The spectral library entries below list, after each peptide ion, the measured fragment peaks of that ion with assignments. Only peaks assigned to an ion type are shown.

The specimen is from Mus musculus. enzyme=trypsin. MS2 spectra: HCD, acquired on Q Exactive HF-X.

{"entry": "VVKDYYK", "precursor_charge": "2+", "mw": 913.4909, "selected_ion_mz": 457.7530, "mass_to_charge": [72.082,84.081,101.107,129.103,130.087,136.076,147.113,171.149,199.143,310.175,358.682,408.222,473.237,588.267,716.361], "h": [751,634,65,999,338,203,539,872,117,83,77,114,115,142,239], "annotation": ["immonium V","immonium K-NH3","immonium K","y1-H2O","y1-NH3","immonium Y","y1","a2","b2","y2","y5^2","y6^2","y3","y4","y5"]}
ID confidence: 99%

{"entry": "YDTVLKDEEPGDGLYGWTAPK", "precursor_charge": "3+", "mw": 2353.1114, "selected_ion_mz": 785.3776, "mass_to_charge": [173.128,201.123,226.155,242.185,244.165,251.102,270.108,279.097,315.203,327.129,362.135,380.145,416.250,440.213,461.201,479.213,502.211,592.295,602.330,622.305,631.313,659.350,822.414,835.417,935.503,964.468,992.522,1075.502,1093.501,1107.544,1164.564,1261.620,1419.635], "h": [86,168,121,102,582,173,276,283,178,160,179,221,156,86,137,77,143,92,128,85,385,628,999,75,100,130,313,96,428,145,209,298,108], "annotation": ["int TV-CO","int TV","y2-H2O","int LK","y2","a2","int PGD","b2","y3","int PGDG","b3-H2O","b3","y4","int PGDGL","b4-H2O","b4","int KDEE","b5","y5","y12-H2O^2","y12^2","y6","y7","b7","y8","b8","y9","b9-H2O","b9","y10","y11","y12","b13"]}
ID confidence: 99%

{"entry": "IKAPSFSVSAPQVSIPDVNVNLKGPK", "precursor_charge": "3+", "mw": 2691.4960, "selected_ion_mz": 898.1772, "mass_to_charge": [185.091,187.107,200.139,213.086,226.119,228.134,242.185,244.165,301.186,313.223,325.187,429.280,582.322,590.837,656.402,691.375,700.377,755.466,869.522,968.595,970.525,988.545,1083.613,1163.624,1180.668,1213.643,1293.730,1380.775,1381.775,1512.848,1704.978], "h": [28,30,29,38,114,74,59,63,50,46,74,38,34,265,37,62,34,29,75,56,30,126,45,38,999,41,36,92,103,54,51], "annotation": ["int PS","int SV","int KA","int PD","int PQ","int QV","b2","y2","y3","b3","int PQV","y4","y11-NH3^2","y11^2","y6","b14-H2O^2","b14^2","y7","y8","y9","b10-H2O","b10","y10","y11-NH3","y11","b12","y12","y13","y13 M+1","b15","y16"]}
ID confidence: 99%

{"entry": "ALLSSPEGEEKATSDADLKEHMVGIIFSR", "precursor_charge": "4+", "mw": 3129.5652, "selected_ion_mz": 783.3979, "mass_to_charge": [298.213,522.304,530.293,658.865,670.305,692.409,715.404,791.476,808.437,811.740,865.944,887.111,909.457,916.120,922.519,945.117,982.812,995.506,1059.567,1124.076,1188.620,1217.117], "h": [160,105,104,105,127,353,354,358,157,139,78,999,92,444,288,808,618,286,411,111,262,101], "annotation": ["b3","y4","y9^2","y11^2","int PEGEEK","y6","y12^2","y7","y14^2","y22^3","y15^2","y24^3","y16^2","y25^3","y8","y26^3","y27^3","y18^2","y9","y20^2","y10","y22^2"]}
ID confidence: 99%

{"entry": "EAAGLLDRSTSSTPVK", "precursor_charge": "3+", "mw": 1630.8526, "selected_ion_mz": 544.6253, "mass_to_charge": [129.102,130.086,147.113,173.092,183.078,201.087,254.113,311.135,343.234,539.279,595.821,652.356,680.875,716.393], "h": [812,146,426,269,152,113,232,355,361,246,999,168,865,540], "annotation": ["y1-H2O","y1-NH3","y1","a2","b2-H2O","b2","b3-H2O","b4-H2O","y3","y10^2","y11^2","y12^2","y13^2","y14^2"]}
ID confidence: 99%